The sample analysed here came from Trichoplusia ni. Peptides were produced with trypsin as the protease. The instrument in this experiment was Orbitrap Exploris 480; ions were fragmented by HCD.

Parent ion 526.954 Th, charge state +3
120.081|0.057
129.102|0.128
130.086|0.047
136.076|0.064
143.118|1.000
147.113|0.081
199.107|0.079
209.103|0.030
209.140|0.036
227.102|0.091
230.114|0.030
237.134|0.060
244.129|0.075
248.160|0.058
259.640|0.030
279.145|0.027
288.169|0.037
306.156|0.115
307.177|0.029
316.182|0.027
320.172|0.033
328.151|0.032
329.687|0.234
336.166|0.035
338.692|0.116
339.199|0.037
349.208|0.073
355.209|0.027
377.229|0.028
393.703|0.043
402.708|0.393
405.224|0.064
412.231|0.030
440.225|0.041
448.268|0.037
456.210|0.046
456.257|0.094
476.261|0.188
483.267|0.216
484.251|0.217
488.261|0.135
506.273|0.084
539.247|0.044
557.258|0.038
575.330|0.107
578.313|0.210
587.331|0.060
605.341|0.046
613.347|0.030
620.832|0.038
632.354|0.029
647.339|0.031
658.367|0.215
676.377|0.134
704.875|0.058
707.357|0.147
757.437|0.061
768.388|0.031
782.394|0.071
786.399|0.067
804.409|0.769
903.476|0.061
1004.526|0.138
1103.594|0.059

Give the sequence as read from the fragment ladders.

With m/z 526.954 and charge 3+, the precursor has a neutral mass of 1577.840 Da.

y fragments, read from the C-terminus, starting with one water and one proton (19.018):
y1 147.113: +128.095 = K
y2 248.160: +101.047 = T
y3 349.208: +101.048 = T
y5 578.313: +229.105 = a gap (could be Q + T, in either order)
y6 707.357: +129.044 = E
y7 804.409: +97.052 = P
y8 903.476: +99.067 = V
y9 1004.526: +101.050 = T
y10 1103.594: +99.068 = V
From the final y ion to the full peptide (MH+): 475.25 = unidentified residues

In the b series, reading runs from the N-terminus and begins at a proton (1.007):
b 339.199: +338.192 = unidentified residues
b 476.261: +137.062 = H
b 575.330: +99.069 = V
b 676.377: +101.047 = T

What the steps support is [gap 338.192]HVTVPE[gap 229.105]TTK; they leave the rest open.

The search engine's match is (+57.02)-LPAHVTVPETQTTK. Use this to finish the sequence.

(+57.02)-LPA weighs 338.195, for the gap of 338.192.
TQ weighs 229.106, for the gap of 229.105.
Its calculated mass is 1577.841 Da, and the precursor gives 1577.840.

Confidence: 85%
Assignments: 129.10 is y1-18 | 130.09 is y1-17 | 143.12 is a1 | 147.11 is y1 | 199.11 is internal PE-28 | 209.10 is internal AH | 209.14 is internal HV-28 | 227.10 is internal PE | 230.11 is internal TQ | 237.13 is internal HV | 248.16 is y2 | 288.17 is b5^2 | 306.16 is internal PAH | 328.15 is internal PET | 329.69 is b6-18^2 | 338.69 is b6^2 | 339.20 is b3 | 349.21 is y3 | 393.70 is y7-18^2 | 402.71 is y7^2 | 405.22 is internal PAHV | 448.27 is a4 | 456.21 is internal PETQ | 476.26 is b4 | 506.27 is internal PAHVT | 557.26 is internal PETQT | 575.33 is b5 | 578.31 is y5 | 605.34 is internal PAHVTV | 620.83 is y11^2 | 647.34 is y12-18^2 | 658.37 is b6-18 | 676.38 is b6 | 704.88 is y13^2 | 707.36 is y6 | 757.44 is b7-18 | 786.40 is y7-18 | 804.41 is y7 | 903.48 is y8 | 1004.53 is y9 | 1103.59 is y10